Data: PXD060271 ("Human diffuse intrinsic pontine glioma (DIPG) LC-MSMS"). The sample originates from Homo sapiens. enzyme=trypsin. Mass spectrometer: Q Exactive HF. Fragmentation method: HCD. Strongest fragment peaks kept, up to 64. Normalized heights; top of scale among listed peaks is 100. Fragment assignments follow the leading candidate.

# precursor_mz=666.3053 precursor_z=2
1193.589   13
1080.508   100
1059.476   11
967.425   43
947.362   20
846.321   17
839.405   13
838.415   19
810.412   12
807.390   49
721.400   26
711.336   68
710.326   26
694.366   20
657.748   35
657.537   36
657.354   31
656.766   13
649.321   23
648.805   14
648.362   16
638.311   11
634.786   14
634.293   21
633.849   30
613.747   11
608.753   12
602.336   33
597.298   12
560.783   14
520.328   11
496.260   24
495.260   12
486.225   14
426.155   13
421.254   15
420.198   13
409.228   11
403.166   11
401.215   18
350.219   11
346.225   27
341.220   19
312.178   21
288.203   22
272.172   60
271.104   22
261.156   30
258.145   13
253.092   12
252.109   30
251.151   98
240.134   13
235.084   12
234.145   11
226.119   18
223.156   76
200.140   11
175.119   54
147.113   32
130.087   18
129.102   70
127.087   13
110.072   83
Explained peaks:
m/z 1080.508: y9
m/z 110.072: imm. H
m/z 129.102: y1-18
m/z 807.390: y7
m/z 147.113: y1
m/z 252.109: b2
m/z 130.087: y1-17
m/z 426.155: b3
m/z 235.084: b2-17
m/z 234.145: y2
Proposed peptides:
1. NHC[+71.0371]VPPYSESK [90%]
Molecular formula: C57H86N16O19S; Monoisotopic mass: 1330.5976 Da; Precursor mass error: -1.2 ppm; Share of listed intensity explained: 25%; From protein: Deoxynucleotidyltransferase terminal-interacting protein 2 (DNTTIP2, Q5QJE6); Protein positions: 616-626; Species: Homo sapiens; Stretches of unproven order: N1-H2, P5-E9